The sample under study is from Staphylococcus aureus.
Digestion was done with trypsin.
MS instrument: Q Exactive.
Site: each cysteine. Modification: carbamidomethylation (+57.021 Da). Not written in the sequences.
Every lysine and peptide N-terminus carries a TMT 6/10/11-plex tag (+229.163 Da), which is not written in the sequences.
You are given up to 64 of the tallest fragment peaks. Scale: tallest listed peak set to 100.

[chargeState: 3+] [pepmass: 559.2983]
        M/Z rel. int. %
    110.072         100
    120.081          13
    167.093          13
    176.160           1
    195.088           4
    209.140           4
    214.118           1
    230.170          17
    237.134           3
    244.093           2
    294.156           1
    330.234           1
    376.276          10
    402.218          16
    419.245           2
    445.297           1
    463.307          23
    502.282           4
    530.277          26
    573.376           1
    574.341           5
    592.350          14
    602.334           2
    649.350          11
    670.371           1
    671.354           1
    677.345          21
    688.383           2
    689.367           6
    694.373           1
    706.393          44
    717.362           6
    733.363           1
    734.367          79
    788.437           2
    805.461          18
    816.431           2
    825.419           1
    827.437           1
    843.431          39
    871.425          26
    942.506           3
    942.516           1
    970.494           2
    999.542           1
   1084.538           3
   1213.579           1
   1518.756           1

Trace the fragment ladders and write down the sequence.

Charge 3+ and m/z 559.2983 put the neutral mass of the precursor at 1674.873 Da.

In the y series, reading runs from the C-terminus and begins at water plus a proton (19.018):
y1 376.276: +357.258 = K(+229.16)
y2 463.307: +87.031 = S
y3 592.350: +129.043 = E
y4 706.393: +114.043 = N
y5 805.461: +99.068 = V
y6 942.516: +137.055 = H
y7 999.542: +57.026 = G
MH+ - last y ion: 676.34 = residues left unassigned

For the b series, read from the N-terminus and start from a proton (1.007):
b2 402.218: +401.211 = a mass that would fit D + G, after taking off the terminal +229.16
b3 530.277: +128.059 = Q
b4 677.345: +147.068 = F
b5 734.367: +57.022 = G
b6 871.425: +137.058 = H
b7 970.494: +99.069 = V
b8 1084.538: +114.044 = N
b9 1213.579: +129.041 = E
The last b ion falls 444.29 short of MH+ minus water, which corresponds to a mass that would fit K(+229.16) + S

Putting the steps together: <gap 401.211>QFGHVNESK. This is not a full sequence.

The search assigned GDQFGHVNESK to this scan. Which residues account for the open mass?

401.211: [TMT6plex]-GD, 401.211 by calculation
Its calculated mass is 1674.873 Da, and the precursor gives 1674.873.

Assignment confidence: firm
Assigned peaks: imm(H) at 110.072, b5+ at 734.367, y4+ at 706.393, a6+ at 843.431, b6+ at 871.425, b3+ at 530.277, y2+ at 463.307, b4+ at 677.345, y5+ at 805.461, cleaved tag at 230.170, b2+ at 402.218, y3+ at 592.350, imm(F) at 120.081, GH-CO internal at 167.093, a4+ at 649.350, y1+ at 376.276, y4-NH3+ at 689.367, y3-H2O+ at 574.341, HV-CO internal at 209.140, a3+ at 502.282, GH internal at 195.088, HV internal at 237.134, b8+ at 1084.538, b7+ at 970.494, y5-NH3+ at 788.437, y4-H2O+ at 688.383, DQ internal at 244.093, y7+ at 999.542, b9+ at 1213.579, VN internal at 214.118, y6+ at 942.516, y2-H2O+ at 445.297, GHV internal at 294.156